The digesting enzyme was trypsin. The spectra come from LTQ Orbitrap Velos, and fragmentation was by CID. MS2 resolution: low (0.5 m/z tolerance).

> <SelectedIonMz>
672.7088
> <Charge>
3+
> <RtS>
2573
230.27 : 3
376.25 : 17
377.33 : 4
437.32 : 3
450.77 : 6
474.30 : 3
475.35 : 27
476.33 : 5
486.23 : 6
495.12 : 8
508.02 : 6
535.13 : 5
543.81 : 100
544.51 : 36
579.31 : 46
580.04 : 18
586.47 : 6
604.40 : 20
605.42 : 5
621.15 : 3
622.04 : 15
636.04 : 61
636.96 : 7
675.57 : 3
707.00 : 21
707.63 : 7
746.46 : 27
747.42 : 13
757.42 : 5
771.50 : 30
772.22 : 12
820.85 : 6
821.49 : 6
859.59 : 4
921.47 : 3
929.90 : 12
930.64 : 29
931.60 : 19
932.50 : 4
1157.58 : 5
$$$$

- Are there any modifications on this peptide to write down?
  Yes: a TMT 6/10/11-plex tag on the N-terminus and a TMT 6/10/11-plex tag on K14.

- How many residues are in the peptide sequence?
  Residues: 14.

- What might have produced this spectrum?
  {"[+229.1629]-QQREEADAIAAEVK[+229.1629]": "99%"}

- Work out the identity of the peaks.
  376.25 [y(1)], 377.33 [y(1) M+1], 450.77 [b(5)^2], 475.35 [y(2)], 476.33 [y(2) M+1], 543.81 [b(7)^2], 579.31 [b(8)^2], 586.47 [y(3)-H2O], 604.40 [y(3)], 605.42 [y(3) M+1], 636.04 [b(9)^2], 675.57 [y(4)], 707.00 [b(11)^2], 746.46 [y(5)], 747.42 [y(5) M+1], 771.50 [b(12)^2 or b(4)], 859.59 [y(6)], 930.64 [y(7)], 931.60 [y(7) M+1], 1157.58 [b(8)]

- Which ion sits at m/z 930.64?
  For m/z 930.64, the assignment is y(7): the last 7 residues (AIAAEVK), charge 1+.

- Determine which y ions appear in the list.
  y1, y2, y3, y4, y5, y6 and y7.

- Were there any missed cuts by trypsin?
  Yes: after R3 (1 in all).